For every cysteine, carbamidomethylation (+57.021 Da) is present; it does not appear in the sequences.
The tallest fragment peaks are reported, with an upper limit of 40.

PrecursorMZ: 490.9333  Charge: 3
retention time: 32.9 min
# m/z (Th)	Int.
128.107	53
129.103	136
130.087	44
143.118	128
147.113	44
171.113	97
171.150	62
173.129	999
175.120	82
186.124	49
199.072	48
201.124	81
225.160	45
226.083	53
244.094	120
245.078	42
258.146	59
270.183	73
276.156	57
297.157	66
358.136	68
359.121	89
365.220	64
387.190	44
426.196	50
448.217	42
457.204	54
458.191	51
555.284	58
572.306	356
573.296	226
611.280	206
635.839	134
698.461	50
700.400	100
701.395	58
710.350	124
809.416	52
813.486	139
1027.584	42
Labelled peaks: y1 +K at 147.113, y2 +E at 276.156, y5 +PAQ at 572.306, y6 +K at 700.400, y7 +L at 813.486, y9 +N[Deamidated]V at 1027.584, y11(2+) +NE at 635.839, b2 +SL at 201.124, y1-H2O at 129.103, y1-NH3 at 130.087, y2-H2O at 258.146, y3-NH3 at 387.190, y5-NH3 at 555.284, b3-H2O at 297.157, b4-H2O at 426.196, a2 at 173.129, internal NE-H2O at 226.083, internal NE at 244.094, internal EN[Deamidated] at 245.078, internal NEN[Deamidated] at 359.121, internal NEN[Deamidated]V at 458.191
Putative peptide: SLNEN[Deamidated]VLKPAQEK
P(correct): 0.95
Modified residues: deamidation on N5
Backbone bonds with an ion: 7 of 12
Species: Homo sapiens
Precursor neutral mass: 1469.778 Da
Residues the ladder does not order: S1-L2, N3-E4, N5-V6, P9-Q11

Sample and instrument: Species of origin: Homo sapiens. Dissociation method: HCD.